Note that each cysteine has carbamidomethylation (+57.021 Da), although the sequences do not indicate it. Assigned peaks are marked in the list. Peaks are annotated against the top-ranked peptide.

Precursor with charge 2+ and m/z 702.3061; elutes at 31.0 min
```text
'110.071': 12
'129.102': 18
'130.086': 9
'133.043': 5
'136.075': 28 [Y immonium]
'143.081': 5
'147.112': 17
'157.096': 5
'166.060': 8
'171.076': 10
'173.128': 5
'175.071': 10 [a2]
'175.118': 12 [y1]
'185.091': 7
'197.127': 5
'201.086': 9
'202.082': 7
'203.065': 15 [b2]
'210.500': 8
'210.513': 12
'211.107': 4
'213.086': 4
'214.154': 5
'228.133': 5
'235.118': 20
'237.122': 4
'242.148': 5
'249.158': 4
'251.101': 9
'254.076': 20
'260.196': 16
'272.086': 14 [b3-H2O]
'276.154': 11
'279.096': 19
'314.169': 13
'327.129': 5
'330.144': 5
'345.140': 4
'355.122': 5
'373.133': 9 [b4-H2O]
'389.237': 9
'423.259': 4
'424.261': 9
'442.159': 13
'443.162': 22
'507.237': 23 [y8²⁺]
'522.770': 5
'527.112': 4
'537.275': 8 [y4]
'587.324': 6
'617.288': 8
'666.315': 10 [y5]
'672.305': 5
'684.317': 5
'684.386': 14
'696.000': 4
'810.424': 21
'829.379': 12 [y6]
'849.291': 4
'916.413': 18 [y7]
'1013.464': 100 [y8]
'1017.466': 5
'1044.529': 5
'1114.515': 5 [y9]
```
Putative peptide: DSSTPSYEFQSR
Match confidence: very strong, 99%
Modifications: none; Monoisotopic mass: 1402.6001 Da; Cleavages seen: 8 of 11; Order taken from the database: D1-S2, F9-S11

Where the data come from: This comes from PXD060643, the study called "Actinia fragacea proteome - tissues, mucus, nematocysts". Organism of origin: Actinia fragacea. Recorded for this sample: extract: SDT buffer protein extract, trypsin digest. Proteolytic enzyme: trypsin. Instrument of acquisition: Q Exactive HF.